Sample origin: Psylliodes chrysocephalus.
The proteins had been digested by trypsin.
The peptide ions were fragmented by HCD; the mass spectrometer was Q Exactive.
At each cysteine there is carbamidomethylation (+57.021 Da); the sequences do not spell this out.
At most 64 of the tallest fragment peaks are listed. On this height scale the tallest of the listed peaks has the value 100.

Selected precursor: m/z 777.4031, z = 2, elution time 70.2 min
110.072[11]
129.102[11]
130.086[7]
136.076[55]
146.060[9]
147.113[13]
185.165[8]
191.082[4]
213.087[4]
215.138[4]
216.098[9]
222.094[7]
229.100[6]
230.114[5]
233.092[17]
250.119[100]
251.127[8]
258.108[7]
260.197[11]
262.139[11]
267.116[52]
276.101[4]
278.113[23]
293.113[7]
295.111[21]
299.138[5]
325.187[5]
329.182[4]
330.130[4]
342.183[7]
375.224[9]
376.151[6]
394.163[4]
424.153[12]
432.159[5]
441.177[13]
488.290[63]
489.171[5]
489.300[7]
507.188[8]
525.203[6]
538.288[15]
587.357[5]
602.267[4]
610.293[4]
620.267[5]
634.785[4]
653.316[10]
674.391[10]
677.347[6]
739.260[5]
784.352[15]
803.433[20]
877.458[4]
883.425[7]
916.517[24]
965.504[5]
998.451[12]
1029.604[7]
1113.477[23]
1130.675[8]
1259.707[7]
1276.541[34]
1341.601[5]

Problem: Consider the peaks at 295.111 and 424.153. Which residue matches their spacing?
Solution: The interval measures 129.042 and matches glutamate (E), residue mass 129.043.

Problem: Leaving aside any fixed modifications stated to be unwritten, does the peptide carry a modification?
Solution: No, there is none to report.

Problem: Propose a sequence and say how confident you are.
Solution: MYETLIESVPMLK, 0.99

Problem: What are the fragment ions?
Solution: y1-H2O+ = 129.10, y1-NH3+ = 130.09, immonium Y = 136.08, y1+ = 147.11, internal TL = 215.14, internal PM = 229.10, y2+ = 260.20, a2+ = 267.12, internal YE = 293.11, b2+ = 295.11, y6-NH3++ = 329.18, internal PML = 342.18, internal YET-H2O = 376.15, internal YET = 394.16, b3+ = 424.15, y4+ = 488.29, b4-H2O+ = 507.19, b4+ = 525.20, y5+ = 587.36, y6+ = 674.39, y7+ = 803.43, y8+ = 916.52, y9+ = 1029.60

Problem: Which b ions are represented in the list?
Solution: b2, b3 and b4.

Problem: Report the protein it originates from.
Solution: cAMP-dependent protein kinase type II regulatory subunit (PSYICH_LOCUS11074, A0A9P0D4J9), residues 246 to 258.